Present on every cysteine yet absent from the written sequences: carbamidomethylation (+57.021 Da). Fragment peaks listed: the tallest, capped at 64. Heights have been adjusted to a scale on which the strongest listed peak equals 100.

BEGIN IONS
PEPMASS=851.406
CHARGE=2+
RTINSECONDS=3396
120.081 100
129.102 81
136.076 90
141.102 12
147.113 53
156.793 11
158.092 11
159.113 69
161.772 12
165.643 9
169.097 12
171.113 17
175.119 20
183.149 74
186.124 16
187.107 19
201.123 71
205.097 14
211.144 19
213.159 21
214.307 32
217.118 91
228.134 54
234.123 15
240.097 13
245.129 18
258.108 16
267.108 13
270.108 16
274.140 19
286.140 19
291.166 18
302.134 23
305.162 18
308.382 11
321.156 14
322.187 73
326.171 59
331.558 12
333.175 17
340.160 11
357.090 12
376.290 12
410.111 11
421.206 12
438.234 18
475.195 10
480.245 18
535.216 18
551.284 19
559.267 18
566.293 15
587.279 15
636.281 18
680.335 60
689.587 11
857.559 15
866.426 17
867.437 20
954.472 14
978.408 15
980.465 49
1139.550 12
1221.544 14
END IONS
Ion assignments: 147.113 y1, 333.175 y3, 480.245 y4, 551.284 y5, 866.426 y8, 980.465 y9, 559.267 y10^2, 201.123 b2, 129.102 y1-H2O, 120.081 Imm-F
Rank 1: ISTDPAHNLSDAFGEK - 0.99
Share of listed intensity explained: 26%
Bond coverage: 8 of 15
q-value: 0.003
Peptide ends: one end was not made by the enzyme
Residues whose order the peaks leave open: I1-S2, T3-A6, L9-D11, G14-E15

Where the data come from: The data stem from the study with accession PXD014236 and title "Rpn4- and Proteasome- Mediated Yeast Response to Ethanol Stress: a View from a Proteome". Sample species: Saccharomyces cerevisiae. Conditions of this sample: medium: YPD. Proteins were proteolysed with trypsin. Spectra from Q Exactive HF.